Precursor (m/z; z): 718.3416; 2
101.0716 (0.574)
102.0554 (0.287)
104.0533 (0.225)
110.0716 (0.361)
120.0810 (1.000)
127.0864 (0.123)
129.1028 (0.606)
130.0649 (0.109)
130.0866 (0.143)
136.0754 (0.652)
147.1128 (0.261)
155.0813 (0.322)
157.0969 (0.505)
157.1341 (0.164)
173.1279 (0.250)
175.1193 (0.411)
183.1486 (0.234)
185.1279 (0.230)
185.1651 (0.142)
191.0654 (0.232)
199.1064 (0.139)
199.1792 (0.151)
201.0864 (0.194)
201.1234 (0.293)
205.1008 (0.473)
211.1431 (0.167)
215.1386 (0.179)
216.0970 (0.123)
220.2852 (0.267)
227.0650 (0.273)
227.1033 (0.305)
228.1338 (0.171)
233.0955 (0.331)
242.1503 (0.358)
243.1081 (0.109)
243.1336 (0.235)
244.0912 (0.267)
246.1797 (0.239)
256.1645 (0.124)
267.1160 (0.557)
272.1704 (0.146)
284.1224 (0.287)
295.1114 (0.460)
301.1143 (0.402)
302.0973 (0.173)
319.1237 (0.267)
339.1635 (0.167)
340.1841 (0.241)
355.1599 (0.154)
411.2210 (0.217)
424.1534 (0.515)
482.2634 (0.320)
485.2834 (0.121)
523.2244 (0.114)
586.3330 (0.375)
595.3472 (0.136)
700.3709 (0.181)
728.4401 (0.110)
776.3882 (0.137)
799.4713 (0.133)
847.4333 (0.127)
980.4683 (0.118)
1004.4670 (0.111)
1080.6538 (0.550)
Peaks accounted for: y2 (191.07) | y3 (319.12) | b2 (295.11) | b3 (424.15) | b4 (523.22) | b9 (1004.47) | y3-H2O (301.11) | y3-NH3 (302.10) | a2 (267.12) | internal LAA (256.16) | internal PEL (340.18) | internal PELA (411.22) | internal PELAA (482.26) | internal PELAAI (595.35) | imm(Q) (101.07) | imm(E) (102.06) | imm(M) (104.05) | imm(Y) (136.08)
Sequence: MYEVPELAAIQDG
Confidence in the match: 0.99
Close rivals: none in contention
Elemental formula: C63H98N14O22S
Intensity explained: 32%
Cleavages seen: 6 of 12
Order not shown by the fragments: M1-Y2, P5-A9, D12-G13

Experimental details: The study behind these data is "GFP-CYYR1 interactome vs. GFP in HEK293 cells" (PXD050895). The sample originates from Homo sapiens. Sample conditions: strain: HEK293; material: cell lysate; extract: GFP-Trap affinity pull-down. Protease used: trypsin. The instrument in this experiment was Q Exactive HF-X; ions were fragmented by HCD.